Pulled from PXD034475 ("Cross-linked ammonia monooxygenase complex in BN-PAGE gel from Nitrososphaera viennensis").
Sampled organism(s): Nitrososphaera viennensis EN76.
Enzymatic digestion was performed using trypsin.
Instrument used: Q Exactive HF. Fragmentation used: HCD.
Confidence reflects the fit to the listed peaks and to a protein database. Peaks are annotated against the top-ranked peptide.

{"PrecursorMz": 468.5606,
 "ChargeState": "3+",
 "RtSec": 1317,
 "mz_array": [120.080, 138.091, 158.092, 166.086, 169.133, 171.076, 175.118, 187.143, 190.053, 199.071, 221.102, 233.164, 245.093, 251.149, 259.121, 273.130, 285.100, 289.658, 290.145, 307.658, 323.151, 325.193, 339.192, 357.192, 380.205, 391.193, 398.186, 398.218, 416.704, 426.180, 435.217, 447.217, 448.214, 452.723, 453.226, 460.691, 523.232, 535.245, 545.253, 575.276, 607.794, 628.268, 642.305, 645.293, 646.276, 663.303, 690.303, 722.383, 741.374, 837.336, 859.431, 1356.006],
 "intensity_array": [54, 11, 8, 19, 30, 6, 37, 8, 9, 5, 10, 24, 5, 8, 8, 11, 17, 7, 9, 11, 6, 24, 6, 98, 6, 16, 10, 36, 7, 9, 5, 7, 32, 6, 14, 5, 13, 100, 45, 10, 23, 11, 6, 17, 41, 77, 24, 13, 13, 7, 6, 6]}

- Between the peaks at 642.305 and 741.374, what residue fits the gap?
  For a gap of 99.069, the match is valine (V), with residue mass 99.068.

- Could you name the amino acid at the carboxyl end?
  Arginine, symbol R.

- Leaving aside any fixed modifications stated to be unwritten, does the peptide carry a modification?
  Yes, this peptide has oxidation on M4.

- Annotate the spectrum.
  y1+ +R = 175.118 | y3+ +SE = 391.193 | y4+ +G = 448.214 | y5+ +S = 535.245 | y6+ +Q = 663.303 | y8+ +PV = 859.431 | b3+ +FIH = 398.218 | b4+ +M[Oxidation] = 545.253 | b4++ = 273.130 | b5+ +P = 642.305 | b6+ +V = 741.374 | b7++ +Q = 435.217 | y1-NH3+ = 158.092 | y5-H2O++ = 259.121 | y6-H2O+ = 645.293 | y6-NH3+ = 646.276 | y6-H2O++ = 323.151 | b3-H2O+ = 380.205 | a2+ = 233.164 | internal M[Oxidation]P = 245.093 | internal IH = 251.149 | internal HM[Oxidation] = 285.100 | internal IHM[Oxidation] = 398.186 | imm(F) = 120.080

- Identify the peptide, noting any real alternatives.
  #1 FIHM[Oxidation]PVQSGSER (99%)

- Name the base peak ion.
  m/z 535.245 is identified as y5+, representing the last 5 residues (SGSER), charge 1+.